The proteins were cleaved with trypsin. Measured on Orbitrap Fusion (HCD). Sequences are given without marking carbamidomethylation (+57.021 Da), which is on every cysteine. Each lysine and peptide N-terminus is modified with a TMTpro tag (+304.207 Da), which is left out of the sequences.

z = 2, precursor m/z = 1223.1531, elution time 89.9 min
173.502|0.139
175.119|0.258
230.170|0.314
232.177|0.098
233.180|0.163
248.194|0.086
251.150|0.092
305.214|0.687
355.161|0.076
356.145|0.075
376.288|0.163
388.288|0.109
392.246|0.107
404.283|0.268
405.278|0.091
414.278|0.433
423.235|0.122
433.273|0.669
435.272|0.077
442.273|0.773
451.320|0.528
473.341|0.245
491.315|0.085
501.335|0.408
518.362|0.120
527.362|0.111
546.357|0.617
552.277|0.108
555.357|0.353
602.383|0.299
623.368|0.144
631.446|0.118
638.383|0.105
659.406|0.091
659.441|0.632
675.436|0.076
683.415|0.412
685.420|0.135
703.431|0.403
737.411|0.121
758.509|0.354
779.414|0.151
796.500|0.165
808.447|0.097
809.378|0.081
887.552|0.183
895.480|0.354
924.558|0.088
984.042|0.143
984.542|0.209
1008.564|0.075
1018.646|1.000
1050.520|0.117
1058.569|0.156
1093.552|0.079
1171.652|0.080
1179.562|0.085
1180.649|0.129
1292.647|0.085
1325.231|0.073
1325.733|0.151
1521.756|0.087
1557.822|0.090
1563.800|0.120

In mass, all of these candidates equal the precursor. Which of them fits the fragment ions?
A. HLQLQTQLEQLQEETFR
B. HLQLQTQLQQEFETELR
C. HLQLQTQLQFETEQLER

The answer is A. b and y ions matched in the spectrum: 13 for A, 9 for B and 9 for C.

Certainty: 99%
Ion assignments:
m/z 442.273: b1
m/z 305.214: cleaved tag
m/z 414.278: a1
m/z 683.415: b3
m/z 555.357: b2
m/z 175.119: y1
m/z 796.500: b4
m/z 423.235: y3
m/z 1050.520: y8
m/z 527.362: a2
m/z 552.277: y4
m/z 924.558: b5
m/z 1521.756: y12
m/z 1179.562: y9
m/z 1292.647: y10
m/z 809.378: y6